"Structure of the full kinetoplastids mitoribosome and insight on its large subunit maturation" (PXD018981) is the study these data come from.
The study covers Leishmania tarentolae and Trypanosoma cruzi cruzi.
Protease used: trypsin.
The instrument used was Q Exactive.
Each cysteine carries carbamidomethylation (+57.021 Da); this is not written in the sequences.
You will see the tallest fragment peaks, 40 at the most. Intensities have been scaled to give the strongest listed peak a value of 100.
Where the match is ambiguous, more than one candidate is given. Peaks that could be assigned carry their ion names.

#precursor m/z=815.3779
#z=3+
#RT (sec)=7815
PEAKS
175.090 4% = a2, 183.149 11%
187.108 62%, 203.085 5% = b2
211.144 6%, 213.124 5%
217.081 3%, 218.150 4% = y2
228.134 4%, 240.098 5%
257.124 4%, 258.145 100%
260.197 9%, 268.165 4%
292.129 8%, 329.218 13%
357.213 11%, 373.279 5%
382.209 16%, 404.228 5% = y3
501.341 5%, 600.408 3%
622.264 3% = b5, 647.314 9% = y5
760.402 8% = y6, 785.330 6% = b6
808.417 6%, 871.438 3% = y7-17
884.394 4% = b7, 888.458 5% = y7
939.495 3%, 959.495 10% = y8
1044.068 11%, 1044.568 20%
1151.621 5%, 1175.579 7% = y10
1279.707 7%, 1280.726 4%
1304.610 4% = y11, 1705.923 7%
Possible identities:
1. AMYQQYVQQESEAQLNEWAK (prob. 0.99)
Molecular formula: C107H158N28O36S
Calculated monoisotopic mass: 2443.1114 Da
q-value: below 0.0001
From protein: Uncharacterized protein (LtaPh_2719700, A0A640KKQ5)
Location: 745-764
Protein's organism: Leishmania tarentolae
Stretches of unproven order: A1-M2, Y3-Q5, S11-E12, N16-E17, A19-K20
Looks chimeric with: SVAVPLGNPETVKQMYEVQILK (3+, m/z 815.11): b2 187.108, b3 258.145, y2 260.197, b4 357.213, y3 373.279, y4 501.341, y5 600.408, y10 1279.707, y14 1705.923